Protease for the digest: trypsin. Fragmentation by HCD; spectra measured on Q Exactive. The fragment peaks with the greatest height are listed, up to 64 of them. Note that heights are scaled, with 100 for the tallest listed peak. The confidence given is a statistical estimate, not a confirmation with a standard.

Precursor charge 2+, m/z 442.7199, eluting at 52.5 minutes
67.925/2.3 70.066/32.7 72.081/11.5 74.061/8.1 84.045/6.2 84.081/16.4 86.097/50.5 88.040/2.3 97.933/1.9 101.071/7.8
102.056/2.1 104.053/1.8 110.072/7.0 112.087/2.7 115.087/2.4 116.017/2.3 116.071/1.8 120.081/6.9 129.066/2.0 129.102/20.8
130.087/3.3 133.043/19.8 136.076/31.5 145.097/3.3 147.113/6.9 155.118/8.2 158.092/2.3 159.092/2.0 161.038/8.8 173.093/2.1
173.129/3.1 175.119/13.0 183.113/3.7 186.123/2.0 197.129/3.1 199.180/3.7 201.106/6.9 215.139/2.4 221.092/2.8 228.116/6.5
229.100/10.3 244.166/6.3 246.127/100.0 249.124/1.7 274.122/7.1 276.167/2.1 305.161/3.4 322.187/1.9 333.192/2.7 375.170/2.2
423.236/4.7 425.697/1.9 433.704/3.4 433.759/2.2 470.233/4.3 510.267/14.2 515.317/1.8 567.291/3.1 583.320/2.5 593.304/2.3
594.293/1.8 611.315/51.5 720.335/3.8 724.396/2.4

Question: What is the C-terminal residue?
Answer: R = arginine.

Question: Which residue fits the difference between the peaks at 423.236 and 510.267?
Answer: The gap is 87.031, which matches serine (S), residue mass 87.032.

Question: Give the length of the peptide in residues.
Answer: 7 residues long.

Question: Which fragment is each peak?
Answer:
175.119,y1+ +R
322.187,y2+ +F
423.236,y3+ +T
510.267,y4+ +S
611.315,y5+ +T
724.396,y6+ +I
274.122,b2+ +C[Carbamidomethyl]I
375.170,b3+ +T
158.092,y1-NH3+
305.161,y2-NH3+
593.304,y5-H2O+
594.293,y5-NH3+
133.043,a1+
246.127,a2+
197.129,int(IT-H2O)
215.139,int(IT)
249.124,int(TF)
74.061,immonium T
86.097,immonium L/I
112.087,immonium R-NH3
120.081,immonium F

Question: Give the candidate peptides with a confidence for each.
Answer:
- C[Carbamidomethyl]ITSTFR, probability 99%

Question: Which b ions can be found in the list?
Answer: b2 and b3.

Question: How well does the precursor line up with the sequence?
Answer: We calculate m/z 442.7184, so the error is +3.5 ppm.